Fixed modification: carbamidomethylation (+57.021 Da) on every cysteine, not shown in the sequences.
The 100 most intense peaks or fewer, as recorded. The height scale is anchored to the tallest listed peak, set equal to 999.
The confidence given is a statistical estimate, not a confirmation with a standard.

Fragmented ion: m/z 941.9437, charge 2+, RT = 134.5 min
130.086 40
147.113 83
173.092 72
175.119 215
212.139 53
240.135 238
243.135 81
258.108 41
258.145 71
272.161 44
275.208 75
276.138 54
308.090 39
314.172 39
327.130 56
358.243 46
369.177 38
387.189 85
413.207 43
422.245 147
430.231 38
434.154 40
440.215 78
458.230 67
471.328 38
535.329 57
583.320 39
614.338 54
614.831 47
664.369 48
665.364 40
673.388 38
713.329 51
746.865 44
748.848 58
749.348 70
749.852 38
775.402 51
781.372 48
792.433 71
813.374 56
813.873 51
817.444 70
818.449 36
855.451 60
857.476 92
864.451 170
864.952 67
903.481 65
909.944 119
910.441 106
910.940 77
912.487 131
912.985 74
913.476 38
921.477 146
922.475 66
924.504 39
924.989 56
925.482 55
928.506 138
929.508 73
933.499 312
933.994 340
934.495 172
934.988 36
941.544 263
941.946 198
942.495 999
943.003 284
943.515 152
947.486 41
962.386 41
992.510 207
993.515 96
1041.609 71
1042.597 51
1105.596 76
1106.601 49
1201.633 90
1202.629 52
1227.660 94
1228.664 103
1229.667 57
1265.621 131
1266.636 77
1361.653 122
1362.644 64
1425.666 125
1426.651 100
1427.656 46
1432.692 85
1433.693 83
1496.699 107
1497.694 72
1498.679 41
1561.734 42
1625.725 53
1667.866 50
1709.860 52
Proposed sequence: GSIEACCLAEQEIM(ox)KK
Confidence in the match: near certain
Modifications: oxidation on M14; Elemental formula: C76H131N21O28S3; Precursor error: +5.0 ppm; Matched intensity: 42%; Cleavages seen: 13 of 15; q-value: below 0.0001; Source protein: Insulin-like growth factor 2 mRNA-binding protein 1 (igf2bp1, Q08CK7)
Identified fragments: 240.135 is b3-H2O+, 992.510 is y8+, 941.946 is p++, 422.245 is y3+, 921.477 is y7+, 1265.621 is y10+, 1425.666 is y11+, 1361.653 is y11-CH4SO+, 909.944 is p-CH4SO++, 1496.699 is y12+, 910.441 is p-CH4SO++ 13C, 993.515 is y8+ 13C, 857.476 is y7-CH4SO+, 1201.633 is y10-CH4SO+, 387.189 is b4+, 1432.692 is y12-CH4SO+, 147.113 is y1+, 1433.693 is y12-CH4SO+ 13C, 440.215 is b5-H2O+, 910.940 is p-CH4SO++ 13C2, 1105.596 is y9+, 275.208 is y2+, 1497.694 is y12+ 13C, 258.145 is b3+, 792.433 is y6+, 749.348 is y12++ 13C, 458.230 is b5+, 922.475 is y7+ 13C, 748.848 is y12++, 535.329 is y4+, 813.374 is y13++, 1625.725 is y13+, 1202.629 is y10-CH4SO+ 13C, 775.402 is y6-NH3+, 713.329 is y11++, 813.873 is y13++ 13C, 1106.601 is y9+ 13C, 781.372 is y13-CH4SO++, 664.369 is y5+, 358.243 is y3-CH4SO+, 1561.734 is y13-CH4SO+, 130.086 is y1-NH3+, 434.154 is internal-CCL, 314.172 is internal-IEA, 749.852 is y12++ 13C2, 471.328 is y4-CH4SO+, 369.177 is b4-H2O+, 430.231 is a5+

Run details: The sample was obtained from Danio rerio. Digested with trypsin. These spectra were measured on Q Exactive.